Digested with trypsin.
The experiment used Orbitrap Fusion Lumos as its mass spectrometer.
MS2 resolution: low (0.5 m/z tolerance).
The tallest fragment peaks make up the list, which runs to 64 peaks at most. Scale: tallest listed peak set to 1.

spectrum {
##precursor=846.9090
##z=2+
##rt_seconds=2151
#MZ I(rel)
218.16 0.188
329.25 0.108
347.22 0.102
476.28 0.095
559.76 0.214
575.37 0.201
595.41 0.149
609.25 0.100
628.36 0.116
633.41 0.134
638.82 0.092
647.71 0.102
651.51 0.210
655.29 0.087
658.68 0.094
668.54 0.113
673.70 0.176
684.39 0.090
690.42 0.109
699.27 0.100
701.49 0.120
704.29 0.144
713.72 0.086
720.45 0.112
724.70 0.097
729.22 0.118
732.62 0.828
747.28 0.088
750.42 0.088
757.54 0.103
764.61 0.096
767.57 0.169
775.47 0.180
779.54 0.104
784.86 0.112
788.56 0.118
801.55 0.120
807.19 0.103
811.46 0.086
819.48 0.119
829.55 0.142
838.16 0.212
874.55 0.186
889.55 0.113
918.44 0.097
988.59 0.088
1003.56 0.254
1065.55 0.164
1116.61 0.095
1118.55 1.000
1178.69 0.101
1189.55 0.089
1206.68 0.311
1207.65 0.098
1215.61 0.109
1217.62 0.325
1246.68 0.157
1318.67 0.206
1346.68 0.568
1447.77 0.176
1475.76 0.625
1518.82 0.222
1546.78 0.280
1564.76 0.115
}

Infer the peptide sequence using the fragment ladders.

The precursor is at m/z 846.9090, its charge is 2+, and its neutral mass is 1691.803 Da.

y ladder (C-terminus first), start = water + proton (19.018):
y2 218.16: +199.14 = a gap that may be A + K/Q (this step gives no order)
y3 347.22: +129.06 = E
y4 476.28: +129.06 = E
y5 575.37: +99.09 = V
y6 690.42: +115.05 = D
y7 819.48: +129.06 = E
y8 918.44: +98.96 = V
y9 1065.55: +147.11 = F
y10 1178.69: +113.14 = L/I
MH+ minus the last y ion: 514.12 = an unread stretch

b series from the N-terminal end, starting value H+ (1.007):
b 628.36: +627.35 = an unread stretch
b 775.47: +147.11 = F
b 874.55: +99.08 = V
b 1003.56: +129.01 = E
b 1118.55: +114.99 = D
b 1217.62: +99.07 = V
b 1346.68: +129.06 = E
b 1475.76: +129.08 = E
b 1546.78: +71.02 = A
The whole peptide (MH+ - H2O) lies 128.02 above the last b ion, matching K/Q

From these steps alone: (514.12 Da)LFVEDVEEA(K/Q). Mass does not tell L from I, so L stands for either.

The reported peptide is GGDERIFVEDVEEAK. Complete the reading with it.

GGDER accounts for the 514.12 gap (calc. 514.214).
The peptide's calculated mass is 1691.800 Da.

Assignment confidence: confident
Peak assignments:
| m/z | ion |
|---|---|
| 218.16 | y2 |
| 347.22 | y3 |
| 476.28 | y4 |
| 575.37 | y5 |
| 690.42 | y6 |
| 819.48 | y7 |
| 918.44 | y8 |
| 1065.55 | y9 |
| 1178.69 | y10 |
| 732.62 | y12^2 |
| 628.36 | b6 |
| 775.47 | b7 |
| 874.55 | b8 |
| 1003.56 | b9 |
| 1118.55 | b10 |
| 1217.62 | b11 |
| 1346.68 | b12 |
| 1475.76 | b13 |
| 1546.78 | b14 |
| 329.25 | y3-H2O |
| 1318.67 | a12 |
| 1447.77 | a13 |
| 838.16 | prec-H2O^2 |